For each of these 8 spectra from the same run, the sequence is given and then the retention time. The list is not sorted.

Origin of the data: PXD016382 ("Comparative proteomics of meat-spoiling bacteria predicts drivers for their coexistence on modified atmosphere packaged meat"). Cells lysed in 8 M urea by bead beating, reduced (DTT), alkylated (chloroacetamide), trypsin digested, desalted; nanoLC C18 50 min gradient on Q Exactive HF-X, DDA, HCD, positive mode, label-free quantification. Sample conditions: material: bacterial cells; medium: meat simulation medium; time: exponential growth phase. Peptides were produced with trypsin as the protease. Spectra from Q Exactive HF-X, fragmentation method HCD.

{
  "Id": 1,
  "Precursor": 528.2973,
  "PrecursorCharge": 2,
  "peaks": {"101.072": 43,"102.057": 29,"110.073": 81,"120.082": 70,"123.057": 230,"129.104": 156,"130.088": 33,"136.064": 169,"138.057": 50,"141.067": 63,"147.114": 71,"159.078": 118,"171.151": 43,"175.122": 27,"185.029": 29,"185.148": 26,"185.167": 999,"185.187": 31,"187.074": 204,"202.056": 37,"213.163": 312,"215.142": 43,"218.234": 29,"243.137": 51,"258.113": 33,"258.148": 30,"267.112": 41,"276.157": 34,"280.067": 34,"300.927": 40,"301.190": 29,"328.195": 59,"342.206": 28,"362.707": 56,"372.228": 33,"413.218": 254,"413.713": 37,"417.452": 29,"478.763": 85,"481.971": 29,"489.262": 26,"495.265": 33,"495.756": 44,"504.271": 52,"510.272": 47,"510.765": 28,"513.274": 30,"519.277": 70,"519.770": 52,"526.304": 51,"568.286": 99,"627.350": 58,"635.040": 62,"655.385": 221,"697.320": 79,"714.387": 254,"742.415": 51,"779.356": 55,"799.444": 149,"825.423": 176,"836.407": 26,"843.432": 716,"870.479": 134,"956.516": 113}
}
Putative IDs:
#1 VIESTIHEK (near certain)
Matched peaks: immonium E = 102.057, immonium H = 110.073, y1-H2O+ = 129.104, y1-NH3+ = 130.088, y1+ = 147.114, a2+ = 185.167, b2+ = 213.163, int TI = 215.142, int IE = 243.137, y2-H2O+ = 258.148, int HE = 267.112, y2+ = 276.157, b3+ = 342.206, y3+ = 413.218, y8++ = 478.763, y4+ = 526.304, y5+ = 627.350, y6+ = 714.387, y7-H2O+ = 825.423, y7+ = 843.432, y8+ = 956.516
Elution time: 25.9 minutes

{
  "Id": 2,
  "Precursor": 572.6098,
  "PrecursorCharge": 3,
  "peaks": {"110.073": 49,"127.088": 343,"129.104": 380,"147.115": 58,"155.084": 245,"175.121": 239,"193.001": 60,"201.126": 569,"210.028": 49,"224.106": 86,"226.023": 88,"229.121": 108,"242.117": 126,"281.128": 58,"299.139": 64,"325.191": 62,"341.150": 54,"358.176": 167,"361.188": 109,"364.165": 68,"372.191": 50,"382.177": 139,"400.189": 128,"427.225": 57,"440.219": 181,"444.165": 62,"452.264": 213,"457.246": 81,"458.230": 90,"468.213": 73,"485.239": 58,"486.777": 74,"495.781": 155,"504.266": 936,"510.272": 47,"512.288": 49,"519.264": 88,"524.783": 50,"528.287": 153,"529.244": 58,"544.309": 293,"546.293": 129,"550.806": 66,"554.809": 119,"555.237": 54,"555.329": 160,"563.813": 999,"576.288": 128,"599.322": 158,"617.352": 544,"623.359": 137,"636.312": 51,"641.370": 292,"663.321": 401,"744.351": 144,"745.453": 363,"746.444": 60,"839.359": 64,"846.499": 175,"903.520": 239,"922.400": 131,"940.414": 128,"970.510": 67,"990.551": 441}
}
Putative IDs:
#1 DLSEHEQTLSGPM(ox)QK (near certain)
Matched peaks: immonium H = 110.073, y1-H2O+ = 129.104, y1+ = 147.115, a2+ = 201.126, b2+ = 229.121, y5-CH4SO+ = 512.288, y4+ = 519.264, y5+ = 576.288, y6-CH4SO+ = 599.322, y11++ = 636.312, y6+ = 663.321, y13++ = 744.351, b7+ = 839.359, b8-H2O+ = 922.400, b8+ = 940.414
Probably co-isolated: GPSGTKLPMTR (2+), giving b2+ = 155.084, y1+ = 175.121, b3+ = 242.117, b4+ = 299.139, b5+ = 400.189, y4+ = 504.266, b6+ = 528.287, y5+ = 617.352, b7+ = 641.370, y6+ = 745.453, y7+ = 846.499, y8+ = 903.520, b10+ = 970.510, y9+ = 990.551
Elution time: 31.1 minutes

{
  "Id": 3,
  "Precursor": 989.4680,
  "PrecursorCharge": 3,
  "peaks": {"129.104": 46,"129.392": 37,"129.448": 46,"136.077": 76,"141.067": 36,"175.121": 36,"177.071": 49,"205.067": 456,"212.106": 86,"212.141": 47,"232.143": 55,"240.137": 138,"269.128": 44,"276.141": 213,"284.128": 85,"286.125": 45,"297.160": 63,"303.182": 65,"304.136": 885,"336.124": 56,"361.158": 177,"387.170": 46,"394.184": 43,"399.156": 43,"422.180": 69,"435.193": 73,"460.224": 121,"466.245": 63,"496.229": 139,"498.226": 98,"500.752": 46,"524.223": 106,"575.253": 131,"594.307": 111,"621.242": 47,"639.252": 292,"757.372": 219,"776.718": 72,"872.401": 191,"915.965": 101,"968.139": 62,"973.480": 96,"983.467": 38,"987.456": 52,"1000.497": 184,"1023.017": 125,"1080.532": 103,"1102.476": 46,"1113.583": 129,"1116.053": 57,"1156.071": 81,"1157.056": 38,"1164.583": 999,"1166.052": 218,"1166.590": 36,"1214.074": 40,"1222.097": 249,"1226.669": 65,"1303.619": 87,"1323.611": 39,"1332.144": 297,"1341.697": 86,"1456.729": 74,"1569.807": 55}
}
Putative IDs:
#1 M(ox)GVGYDPADVDNFLDDIIKDYGAYAGR (near certain)
Matched peaks: immonium Y = 136.077, b2-CH4SO+ = 141.067, y1+ = 175.121, a2+ = 177.071, b2+ = 205.067, y2+ = 232.143, b3-CH4SO+ = 240.137, a3+ = 276.141, int DPA = 284.128, b3-H2O+ = 286.125, b4-CH4SO+ = 297.160, y3+ = 303.182, b3+ = 304.136, int GYD = 336.124, b4+ = 361.158, int DPAD = 399.156, int VGYD = 435.193, b5-CH4SO+ = 460.224, y4+ = 466.245, a5+ = 496.229, int PADVD = 498.226, y9++ = 500.752, b5+ = 524.223, b6-CH4SO+ = 575.253, y6+ = 594.307, b6-H2O+ = 621.242, b6+ = 639.252, y7+ = 757.372, y8+ = 872.401, y16++ = 915.965, parent-CH4SO+++ = 968.139, y17++ = 973.480, parent-H2O+++ = 983.467, y9+ = 1000.497, y18++ = 1023.017, y19++ = 1080.532, y10+ = 1113.583, y20++ = 1116.053, y21-NH3++ = 1156.071, y21++ = 1164.583, y22++ = 1222.097, y11+ = 1226.669, y23++ = 1303.619, b24-H2O++ = 1323.611, y24++ = 1332.144, y12+ = 1341.697, y13+ = 1456.729, y14+ = 1569.807
Elution time: 69.2 minutes

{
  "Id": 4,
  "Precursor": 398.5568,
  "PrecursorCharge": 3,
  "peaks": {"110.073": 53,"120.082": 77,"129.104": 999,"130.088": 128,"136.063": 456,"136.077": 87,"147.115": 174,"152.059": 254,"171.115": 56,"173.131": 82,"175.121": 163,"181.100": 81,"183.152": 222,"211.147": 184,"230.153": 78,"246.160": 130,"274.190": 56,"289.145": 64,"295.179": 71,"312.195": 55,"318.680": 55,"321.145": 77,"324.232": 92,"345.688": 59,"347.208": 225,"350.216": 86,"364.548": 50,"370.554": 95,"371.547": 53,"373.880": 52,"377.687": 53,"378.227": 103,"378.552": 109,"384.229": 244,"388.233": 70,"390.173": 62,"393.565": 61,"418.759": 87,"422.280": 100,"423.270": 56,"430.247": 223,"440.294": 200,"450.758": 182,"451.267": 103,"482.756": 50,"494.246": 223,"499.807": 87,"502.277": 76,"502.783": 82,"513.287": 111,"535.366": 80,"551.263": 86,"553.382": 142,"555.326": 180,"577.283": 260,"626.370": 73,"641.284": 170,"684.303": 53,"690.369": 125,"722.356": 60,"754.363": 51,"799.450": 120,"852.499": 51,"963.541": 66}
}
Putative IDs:
#1 KTPIIM(ox)M(ox)TAR (near certain)
Matched peaks: y1+ = 175.121, b2+ = 230.153, y2+ = 246.160, y5-CH4SO++ = 289.145, int TPI = 312.195, y5++ = 321.145, int PII = 324.232, y6-CH4SO++ = 345.688, y3+ = 347.208, y6++ = 377.687, b4-H2O+ = 422.280, b4-NH3+ = 423.270, y4-CH4SO+ = 430.247, b4+ = 440.294, y8-CH4SO++ = 450.758, y8++ = 482.756, y4+ = 494.246, b5-H2O+ = 535.366, b5+ = 553.382, y5-CH4SO+ = 577.283, y5+ = 641.284, y6-CH4SO+ = 690.369, y6+ = 754.363
Elution time: 27.7 minutes

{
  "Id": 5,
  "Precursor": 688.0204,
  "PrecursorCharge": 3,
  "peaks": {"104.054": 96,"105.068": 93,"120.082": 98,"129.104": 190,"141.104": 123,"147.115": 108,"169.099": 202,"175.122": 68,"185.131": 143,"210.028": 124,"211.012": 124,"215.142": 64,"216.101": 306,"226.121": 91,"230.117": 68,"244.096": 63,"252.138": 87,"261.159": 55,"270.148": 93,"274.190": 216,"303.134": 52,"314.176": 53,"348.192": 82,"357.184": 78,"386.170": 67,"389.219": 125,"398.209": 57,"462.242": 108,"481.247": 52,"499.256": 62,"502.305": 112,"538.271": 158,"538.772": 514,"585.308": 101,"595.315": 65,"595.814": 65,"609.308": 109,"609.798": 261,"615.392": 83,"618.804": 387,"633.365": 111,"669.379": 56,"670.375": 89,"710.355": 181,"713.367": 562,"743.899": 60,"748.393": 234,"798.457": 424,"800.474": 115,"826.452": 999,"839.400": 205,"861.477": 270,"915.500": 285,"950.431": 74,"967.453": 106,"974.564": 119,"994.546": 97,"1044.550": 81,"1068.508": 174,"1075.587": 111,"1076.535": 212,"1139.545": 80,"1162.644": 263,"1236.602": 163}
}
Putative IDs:
#1 ARELDAGLPATQETFNSNK (near certain)
Matched peaks: immonium F = 120.082, y1-H2O+ = 129.104, y1+ = 147.115, int DAG = 244.096, int PAT-H2O = 252.138, y2+ = 261.159, int PAT = 270.148, y3+ = 348.192, b7++ = 357.184, int PATQ = 398.209, b5+ = 585.308, y5+ = 609.308, y11-H2O++ = 609.798, y11++ = 618.804, y6+ = 710.355, b7+ = 713.367, a8+ = 798.457, b8+ = 826.452, y7+ = 839.400, y8-NH3+ = 950.431, y8+ = 967.453, b10+ = 994.546, y9+ = 1068.508, y10+ = 1139.545, y11+ = 1236.602
Elution time: 41.0 minutes

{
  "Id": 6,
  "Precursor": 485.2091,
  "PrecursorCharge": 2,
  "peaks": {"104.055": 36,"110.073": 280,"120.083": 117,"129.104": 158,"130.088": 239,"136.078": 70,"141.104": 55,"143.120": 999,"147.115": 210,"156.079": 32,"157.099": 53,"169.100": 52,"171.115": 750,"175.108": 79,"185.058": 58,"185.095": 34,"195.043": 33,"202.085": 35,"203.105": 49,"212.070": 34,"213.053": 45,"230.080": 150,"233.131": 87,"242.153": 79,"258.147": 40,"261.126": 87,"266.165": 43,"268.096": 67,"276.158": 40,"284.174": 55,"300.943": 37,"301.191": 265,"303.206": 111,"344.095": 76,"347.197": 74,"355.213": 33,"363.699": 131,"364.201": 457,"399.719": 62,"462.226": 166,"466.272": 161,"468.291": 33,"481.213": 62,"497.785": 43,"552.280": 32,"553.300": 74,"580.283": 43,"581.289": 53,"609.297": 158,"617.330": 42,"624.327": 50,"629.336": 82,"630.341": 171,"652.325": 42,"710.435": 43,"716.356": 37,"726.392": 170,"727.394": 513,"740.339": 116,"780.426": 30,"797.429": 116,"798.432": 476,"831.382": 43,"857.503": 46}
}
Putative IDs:
#1 DNMFDAEK (near certain)
Matched peaks: immonium M = 104.055, immonium F = 120.083, y1-H2O+ = 129.104, y1-NH3+ = 130.088, y1+ = 147.115, a2+ = 202.085, b2-H2O+ = 212.070, b2-NH3+ = 213.053, b2+ = 230.080, y2-H2O+ = 258.147, y2+ = 276.158, b3-NH3+ = 344.095, y3+ = 347.197, y4+ = 462.226, y5+ = 609.297, y6+ = 740.339
Elution time: 36.8 minutes

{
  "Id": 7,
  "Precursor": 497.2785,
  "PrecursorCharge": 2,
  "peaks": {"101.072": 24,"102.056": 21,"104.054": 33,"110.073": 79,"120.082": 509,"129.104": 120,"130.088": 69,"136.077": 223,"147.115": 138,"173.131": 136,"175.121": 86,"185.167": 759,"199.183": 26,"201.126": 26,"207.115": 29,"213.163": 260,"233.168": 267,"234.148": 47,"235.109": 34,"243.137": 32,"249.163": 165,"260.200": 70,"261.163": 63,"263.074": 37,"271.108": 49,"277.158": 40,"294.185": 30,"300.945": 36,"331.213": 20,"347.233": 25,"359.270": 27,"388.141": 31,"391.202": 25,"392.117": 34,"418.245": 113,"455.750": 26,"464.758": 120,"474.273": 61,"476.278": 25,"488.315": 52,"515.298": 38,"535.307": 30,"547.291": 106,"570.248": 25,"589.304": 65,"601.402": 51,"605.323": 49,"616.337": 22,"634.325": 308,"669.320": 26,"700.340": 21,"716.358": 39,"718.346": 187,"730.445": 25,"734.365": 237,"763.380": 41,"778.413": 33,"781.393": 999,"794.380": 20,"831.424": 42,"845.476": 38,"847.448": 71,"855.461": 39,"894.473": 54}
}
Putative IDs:
#1 VIFSESGVR (near certain)
Matched peaks: immonium E = 102.056, immonium F = 120.082, y1+ = 175.121, a2+ = 185.167, int FS-CO = 207.115, b2+ = 213.163, int IF-CO = 233.168, int FS = 235.109, int IF = 261.163, y3+ = 331.213, y7++ = 391.202, y4+ = 418.245, y5+ = 547.291, y6+ = 634.325, y7-H2O+ = 763.380, y7+ = 781.393, y8+ = 894.473
Probably co-isolated: M(ox)DEIEVIK (2+), giving y1+ = 147.115, y2+ = 260.200, b2+ = 263.074, y3+ = 359.270, b3+ = 392.117, y4+ = 488.315, y5+ = 601.402, y6+ = 730.445, y7+ = 845.476
Elution time: 40.0 minutes

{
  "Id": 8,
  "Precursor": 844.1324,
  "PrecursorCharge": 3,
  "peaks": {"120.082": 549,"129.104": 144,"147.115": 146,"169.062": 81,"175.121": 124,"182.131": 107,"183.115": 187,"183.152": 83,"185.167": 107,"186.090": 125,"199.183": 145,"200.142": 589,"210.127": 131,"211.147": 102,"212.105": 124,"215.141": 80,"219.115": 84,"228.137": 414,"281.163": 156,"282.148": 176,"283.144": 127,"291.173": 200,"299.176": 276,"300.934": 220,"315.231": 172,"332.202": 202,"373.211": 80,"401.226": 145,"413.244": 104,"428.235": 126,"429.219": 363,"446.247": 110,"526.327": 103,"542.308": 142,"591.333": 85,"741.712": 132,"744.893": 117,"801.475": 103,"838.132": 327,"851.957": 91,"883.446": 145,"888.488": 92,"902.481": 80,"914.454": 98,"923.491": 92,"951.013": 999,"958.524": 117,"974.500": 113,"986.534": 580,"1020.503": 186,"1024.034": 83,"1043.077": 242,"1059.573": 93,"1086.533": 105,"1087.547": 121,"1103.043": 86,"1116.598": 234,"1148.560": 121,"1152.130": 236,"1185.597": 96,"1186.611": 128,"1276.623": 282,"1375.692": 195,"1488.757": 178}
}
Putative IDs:
#1 QVAFLAPTTILVQQHYETMLAR (near certain)
Matched peaks: immonium F = 120.082, y1+ = 175.121, a2+ = 200.142, b2-H2O+ = 210.127, int TI = 215.141, int AF = 219.115, b2+ = 228.137, b3-H2O+ = 281.163, b3-NH3+ = 282.148, b3+ = 299.176, int AFL = 332.202, int PTTI = 413.244, b4-H2O+ = 428.235, b4-NH3+ = 429.219, b4+ = 446.247, int PTTIL = 526.327, b5-NH3+ = 542.308, y5+ = 591.333, y12++ = 744.893, parent-H2O+++ = 838.132, y14++ = 851.957, y7+ = 883.446, y15++ = 902.481, y16++ = 951.013, y17++ = 986.534, y8+ = 1020.503, y18++ = 1043.077, y19++ = 1116.598, y9+ = 1148.560, y20++ = 1152.130, y10+ = 1276.623, y11+ = 1375.692, y12+ = 1488.757
Elution time: 59.9 minutes